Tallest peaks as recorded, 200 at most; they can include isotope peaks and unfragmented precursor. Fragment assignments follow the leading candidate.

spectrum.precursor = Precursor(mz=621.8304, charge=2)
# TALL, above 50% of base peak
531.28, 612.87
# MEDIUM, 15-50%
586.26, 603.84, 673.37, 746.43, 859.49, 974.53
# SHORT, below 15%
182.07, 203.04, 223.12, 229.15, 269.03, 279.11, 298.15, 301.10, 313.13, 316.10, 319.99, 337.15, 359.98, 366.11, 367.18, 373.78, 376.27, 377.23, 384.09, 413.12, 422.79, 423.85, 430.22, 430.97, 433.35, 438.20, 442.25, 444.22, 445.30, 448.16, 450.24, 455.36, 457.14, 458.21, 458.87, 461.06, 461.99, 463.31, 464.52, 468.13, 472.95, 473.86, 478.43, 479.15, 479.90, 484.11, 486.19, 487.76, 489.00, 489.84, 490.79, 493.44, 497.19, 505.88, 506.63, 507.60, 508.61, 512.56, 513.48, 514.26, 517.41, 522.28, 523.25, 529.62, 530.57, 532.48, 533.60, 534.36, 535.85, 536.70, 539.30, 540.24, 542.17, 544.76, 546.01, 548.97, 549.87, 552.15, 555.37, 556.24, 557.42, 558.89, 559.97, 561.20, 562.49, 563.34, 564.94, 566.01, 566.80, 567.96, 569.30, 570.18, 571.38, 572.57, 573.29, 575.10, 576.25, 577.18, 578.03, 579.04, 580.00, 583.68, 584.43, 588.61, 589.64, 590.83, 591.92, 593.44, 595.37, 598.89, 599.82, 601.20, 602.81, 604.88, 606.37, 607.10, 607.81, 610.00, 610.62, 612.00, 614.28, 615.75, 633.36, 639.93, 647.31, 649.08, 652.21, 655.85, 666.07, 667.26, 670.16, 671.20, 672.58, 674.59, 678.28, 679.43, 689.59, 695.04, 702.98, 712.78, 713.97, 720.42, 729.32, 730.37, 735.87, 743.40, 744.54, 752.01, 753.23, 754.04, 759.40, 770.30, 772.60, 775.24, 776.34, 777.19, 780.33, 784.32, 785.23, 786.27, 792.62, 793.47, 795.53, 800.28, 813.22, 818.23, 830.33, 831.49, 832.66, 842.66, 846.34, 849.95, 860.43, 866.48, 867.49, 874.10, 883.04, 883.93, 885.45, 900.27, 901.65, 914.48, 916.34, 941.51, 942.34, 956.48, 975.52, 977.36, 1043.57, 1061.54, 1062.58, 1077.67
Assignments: 182.07: y1 | 269.03: y2 | 384.09: y3 | 497.19: y4 | 667.26: y6 | 448.16: b2 | 576.25: b3 | 633.36: b4 | 746.43: b5 | 859.49: b6 | 974.53: b7 | 1061.54: b8 | 366.11: y3-H2O | 479.15: y4-H2O | 430.22: b2-H2O | 1043.57: b8-H2O | 612.87: parent-H2O 2+ | 367.18: y3-H2O isotope | 577.18: b3 isotope | 860.43: b6 isotope | 975.52: b7 isotope | 1062.58: b8 isotope
Shortlist: {"[+229.1629]-AFQGLLDSY": "99%"}
Formula: C55[13C]4H88N11[15N]O17
Mass error: -2.6 ppm
Cleavages seen: 7 of 8
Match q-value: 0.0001
Neutral mass: 1241.646 Da

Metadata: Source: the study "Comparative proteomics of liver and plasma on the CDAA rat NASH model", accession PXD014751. The sample derives from Rattus norvegicus. Conditions of this sample: strain: Han Wistar (RjHan:WI); time: 12 weeks on diet; diet: CDAA and CSAA animals mixed in one TMT plex. Protease used: trypsin. MS/MS on Orbitrap Fusion Lumos, fragmentation by CID. Fragment tolerance: 0.5 m/z.